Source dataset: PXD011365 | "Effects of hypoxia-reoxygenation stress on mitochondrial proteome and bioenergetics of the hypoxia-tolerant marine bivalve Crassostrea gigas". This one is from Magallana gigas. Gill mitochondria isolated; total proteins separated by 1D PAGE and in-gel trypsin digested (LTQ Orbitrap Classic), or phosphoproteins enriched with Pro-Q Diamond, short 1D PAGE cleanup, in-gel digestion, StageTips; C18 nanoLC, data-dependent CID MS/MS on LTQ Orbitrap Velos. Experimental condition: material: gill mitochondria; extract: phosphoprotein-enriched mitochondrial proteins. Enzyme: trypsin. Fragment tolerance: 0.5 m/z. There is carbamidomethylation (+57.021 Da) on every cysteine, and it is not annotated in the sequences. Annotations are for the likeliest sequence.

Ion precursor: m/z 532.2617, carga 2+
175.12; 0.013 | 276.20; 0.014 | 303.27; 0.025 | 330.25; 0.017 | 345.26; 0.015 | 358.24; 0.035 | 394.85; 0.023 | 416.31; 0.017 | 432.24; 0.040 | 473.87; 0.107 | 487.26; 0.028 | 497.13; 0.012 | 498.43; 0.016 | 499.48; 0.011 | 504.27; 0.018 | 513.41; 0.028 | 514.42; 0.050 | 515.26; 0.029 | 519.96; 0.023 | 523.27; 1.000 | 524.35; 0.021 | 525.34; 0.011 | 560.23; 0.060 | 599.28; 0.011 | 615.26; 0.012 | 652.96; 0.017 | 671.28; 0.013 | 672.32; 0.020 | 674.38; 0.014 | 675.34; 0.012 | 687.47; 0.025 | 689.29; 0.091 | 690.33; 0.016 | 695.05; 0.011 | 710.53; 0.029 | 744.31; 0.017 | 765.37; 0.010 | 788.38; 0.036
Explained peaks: 303.27 y2 +QR, 432.24 y3 +E, 560.23 y4 +Q, 689.29 y5 +E, 788.38 y6 +V, 394.85 y6^2, 358.24 b3-NH3, 487.26 b4-NH3, 523.27 prec-H2O^2, 690.33 y5 13C
ID: QFVEQEQR
Posterior probability: 99%
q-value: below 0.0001; Precursor neutral mass: 1062.509 Da; Order not fixed by the main ion series: Q1-F2, Q7-R8